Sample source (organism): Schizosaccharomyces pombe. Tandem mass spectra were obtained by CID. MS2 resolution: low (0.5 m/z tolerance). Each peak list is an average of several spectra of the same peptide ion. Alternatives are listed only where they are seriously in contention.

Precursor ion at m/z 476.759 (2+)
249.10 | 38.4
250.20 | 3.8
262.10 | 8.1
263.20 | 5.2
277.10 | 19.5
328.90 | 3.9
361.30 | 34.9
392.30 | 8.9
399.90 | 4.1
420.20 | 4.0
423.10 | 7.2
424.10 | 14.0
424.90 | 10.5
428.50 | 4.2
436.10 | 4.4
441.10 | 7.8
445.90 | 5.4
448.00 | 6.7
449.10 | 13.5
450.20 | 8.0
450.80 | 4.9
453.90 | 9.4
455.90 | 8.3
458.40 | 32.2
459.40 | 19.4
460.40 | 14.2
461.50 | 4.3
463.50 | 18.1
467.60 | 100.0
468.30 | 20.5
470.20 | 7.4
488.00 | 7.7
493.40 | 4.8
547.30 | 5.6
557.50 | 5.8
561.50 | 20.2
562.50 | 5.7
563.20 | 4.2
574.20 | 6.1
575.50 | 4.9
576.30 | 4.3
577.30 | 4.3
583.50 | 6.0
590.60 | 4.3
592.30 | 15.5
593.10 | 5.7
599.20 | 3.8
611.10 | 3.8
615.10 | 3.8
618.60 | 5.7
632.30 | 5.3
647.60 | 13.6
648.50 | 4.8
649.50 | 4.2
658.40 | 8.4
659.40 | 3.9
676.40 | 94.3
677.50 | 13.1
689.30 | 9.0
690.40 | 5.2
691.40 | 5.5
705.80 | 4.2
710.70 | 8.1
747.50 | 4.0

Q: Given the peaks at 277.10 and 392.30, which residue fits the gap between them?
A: Observed difference: 115.20. Matching residue: aspartate (D). Residue mass: 115.03.

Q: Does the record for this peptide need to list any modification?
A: No reportable modification.

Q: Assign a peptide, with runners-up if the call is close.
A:
1. YLDTVVSR (98%)

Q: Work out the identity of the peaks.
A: a2 249.10, y2 262.10, b2 277.10, y3 361.30, b3 392.30, prec-18^2+ 467.60, b4 493.40, y5 561.50, y5 iso1 562.50, b5 592.30, y6-18 658.40, y6 676.40, y6 iso1 677.50, b6 691.40

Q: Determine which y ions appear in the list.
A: y2, y3, y5 and y6.

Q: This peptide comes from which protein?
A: Histone-lysine N-methyltransferase, H3 lysine-36 specific (set2, O14026), residues 769 to 776.

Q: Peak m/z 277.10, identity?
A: Peak at m/z 277.10, assigned b2: the first 2 residues (YL), charge 1+.

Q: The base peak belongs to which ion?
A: What appears at m/z 467.60 is prec-18^2+, namely the whole peptide after loss of water.